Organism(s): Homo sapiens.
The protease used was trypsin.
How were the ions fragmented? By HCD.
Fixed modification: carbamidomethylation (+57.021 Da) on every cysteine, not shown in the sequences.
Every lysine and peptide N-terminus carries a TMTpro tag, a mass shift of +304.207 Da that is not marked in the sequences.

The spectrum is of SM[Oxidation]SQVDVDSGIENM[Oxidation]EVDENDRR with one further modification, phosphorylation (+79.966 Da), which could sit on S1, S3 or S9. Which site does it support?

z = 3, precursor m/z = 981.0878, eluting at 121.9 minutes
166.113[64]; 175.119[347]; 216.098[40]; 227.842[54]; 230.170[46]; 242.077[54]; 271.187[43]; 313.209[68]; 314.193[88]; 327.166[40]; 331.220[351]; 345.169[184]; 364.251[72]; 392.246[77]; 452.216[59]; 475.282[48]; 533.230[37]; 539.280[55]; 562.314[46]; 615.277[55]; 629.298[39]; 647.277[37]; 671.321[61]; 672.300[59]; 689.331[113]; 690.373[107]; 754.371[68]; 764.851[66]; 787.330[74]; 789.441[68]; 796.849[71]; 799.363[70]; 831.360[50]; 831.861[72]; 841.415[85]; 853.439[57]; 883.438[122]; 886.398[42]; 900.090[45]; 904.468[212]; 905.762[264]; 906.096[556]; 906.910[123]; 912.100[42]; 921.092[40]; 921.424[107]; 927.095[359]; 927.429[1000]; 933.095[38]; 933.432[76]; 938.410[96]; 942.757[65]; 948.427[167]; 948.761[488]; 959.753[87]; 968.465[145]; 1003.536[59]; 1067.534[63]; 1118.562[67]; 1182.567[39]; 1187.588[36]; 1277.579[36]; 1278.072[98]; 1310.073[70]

Ion(s) b4 at 754.371, b6 at 968.465 and b7 at 1067.534: match for S9, no match for S3. Ion evidence (b1 at 392.246, b4 at 754.371 and b6 at 968.465) fits S9, not S1. It sits on S9: SM[Oxidation]SQVDVDS[Phospho]GIENM[Oxidation]EVDENDRR.

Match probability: 0.99
Assigned peaks:
  166.113 y2(2+)
  175.119 y1
  313.209 y2-18
  314.193 y2-17
  331.220 y2
  345.169 y5(2+)
  364.251 a1
  392.246 b1
  452.216 y7(2+)
  475.282 b2-64
  539.280 b2
  562.314 b3-64
  615.277 y10-64(2+)
  647.277 y10(2+)
  671.321 y5-18
  672.300 y5-17
  689.331 y5
  690.373 b4-64
  754.371 b4
  764.851 y13-64(2+)
  787.330 y6-17
  789.441 b5-64
  796.849 y13(2+)
  831.360 y14-98(2+)
  831.861 y14-98(2+) isotope
  853.439 b5
  886.398 y7-17
  904.468 b6-64
  938.410 y16-98(2+)
  948.427 prec-98(3+)
  948.761 prec-98(3+) isotope
  959.753 prec-64(3+)
  968.465 b6
  1003.536 b7-64
  1067.534 b7
  1118.562 b8-64
  1182.567 b8